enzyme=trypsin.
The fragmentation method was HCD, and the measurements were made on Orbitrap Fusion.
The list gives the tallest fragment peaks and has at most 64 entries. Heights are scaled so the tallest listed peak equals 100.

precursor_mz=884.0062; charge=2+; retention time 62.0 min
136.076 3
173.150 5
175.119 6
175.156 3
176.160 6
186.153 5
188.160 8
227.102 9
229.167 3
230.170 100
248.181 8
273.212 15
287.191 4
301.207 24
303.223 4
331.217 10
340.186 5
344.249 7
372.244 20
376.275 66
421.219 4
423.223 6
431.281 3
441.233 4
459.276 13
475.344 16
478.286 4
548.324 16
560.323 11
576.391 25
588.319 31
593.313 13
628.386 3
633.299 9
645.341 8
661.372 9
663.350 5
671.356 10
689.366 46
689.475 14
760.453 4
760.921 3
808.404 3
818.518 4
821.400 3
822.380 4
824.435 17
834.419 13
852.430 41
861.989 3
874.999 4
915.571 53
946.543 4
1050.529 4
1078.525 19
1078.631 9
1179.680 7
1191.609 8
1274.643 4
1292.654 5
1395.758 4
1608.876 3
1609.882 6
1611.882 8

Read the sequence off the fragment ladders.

The 2+ precursor ion, m/z 884.0062, has neutral mass 1765.998 Da.

y ions, from the C-terminus, starting at water plus a proton (19.018):
y1 376.275: +357.257 = K(+229.16)
y2 475.344: +99.069 = V
y3 576.391: +101.047 = T
y4 689.475: +113.084 = L/I
y5 818.518: +129.043 = E
y6 915.571: +97.053 = P
y7 1078.631: +163.060 = Y
y8 1179.680: +101.049 = T
y10 1395.758: +216.078 = a gap, perhaps C + L/I, or D + T, or E + S
From: last y ion; to: whole peptide (MH+); difference: 371.25 = perhaps A + A, after taking off the terminal +229.16

b ladder (N-terminus first), start = proton (1.007):
b1 301.207: +300.200 = A with the terminal +229.16
b2 372.244: +71.037 = A
b3 459.276: +87.032 = S
b4 588.319: +129.043 = E
b5 689.366: +101.047 = T
b6 852.430: +163.064 = Y
b8 1078.525: +226.095 = a gap, perhaps E + P
b9 1191.609: +113.084 = L/I
b10 1292.654: +101.045 = T
Remaining mass between the last b ion and MH+ - H2O: 456.34 = a gap, perhaps K(+229.16) + V

With a calculated mass of 1765.987 Da, (+229.16)-AASETYPEITVK(+229.16) is the matched peptide. Caveat: nothing in these steps tells L from I.

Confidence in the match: 90%
Peak labels:
230.170 → whole tag
376.275 → y1
915.571 → y6
689.366 → b5
852.430 → b6
588.319 → b4
576.391 → y3
301.207 → b1
372.244 → b2
1078.525 → b8
824.435 → a6
475.344 → y2
273.212 → a1
689.475 → y4
459.276 → b3
834.419 → b6-18
560.323 → a4
671.356 → b5-18
1078.631 → y7
227.102 → int. PE
661.372 → a5
1191.609 → b9
1179.680 → y8
344.249 → a2
1292.654 → b10
340.186 → int. PEI
874.999 → prec-18(2+)
1050.529 → a8
441.233 → int. PEIT
1395.758 → y10
1274.643 → b10-18
818.518 → y5
136.076 → imm Y
431.281 → a3
Likely also present: (+229.16)-TFDNDGLIDGDK(+229.16) (2+), giving b2 478.286, y3 548.324, b3 593.313, y4 663.350, b5 822.380, y7 946.543